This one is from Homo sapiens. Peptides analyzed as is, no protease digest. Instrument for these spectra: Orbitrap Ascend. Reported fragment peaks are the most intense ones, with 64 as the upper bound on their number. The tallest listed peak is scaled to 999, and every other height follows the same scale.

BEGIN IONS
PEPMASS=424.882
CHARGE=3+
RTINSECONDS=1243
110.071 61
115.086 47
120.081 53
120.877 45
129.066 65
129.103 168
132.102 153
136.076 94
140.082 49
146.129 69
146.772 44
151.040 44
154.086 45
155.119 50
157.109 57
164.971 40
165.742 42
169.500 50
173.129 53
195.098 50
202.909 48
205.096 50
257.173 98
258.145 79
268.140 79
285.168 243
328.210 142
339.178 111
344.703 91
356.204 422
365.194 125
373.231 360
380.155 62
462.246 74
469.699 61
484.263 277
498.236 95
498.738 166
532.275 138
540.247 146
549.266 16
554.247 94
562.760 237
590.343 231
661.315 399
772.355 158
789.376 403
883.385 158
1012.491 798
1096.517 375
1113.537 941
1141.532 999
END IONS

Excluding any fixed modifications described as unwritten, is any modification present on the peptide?
No.

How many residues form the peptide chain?
Its length is 10 residues.

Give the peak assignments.
mz,ion
132.102,y1
257.173,a2
268.140,b2-NH3
285.168,b2
328.210,a3
339.178,b3-NH3
356.204,b3
484.263,b4
498.236,b8-NH3++
532.275,y4
562.760,b9-NH3++
661.315,y5
772.355,y6-NH3
789.376,y6
1012.491,b8
1113.537,a9
1141.532,b9

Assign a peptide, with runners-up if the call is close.
RQAQQERDEL
Chance of being right: 99%

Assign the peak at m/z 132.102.
m/z 132.102 is y1: the last residue (L), charge 1+.

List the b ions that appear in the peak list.
b2, b3, b4, b8 and b9.

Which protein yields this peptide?
Myosin-9 (MYH9, P35579), residues 1697 to 1706.

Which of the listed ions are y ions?
y1, y4, y5 and y6.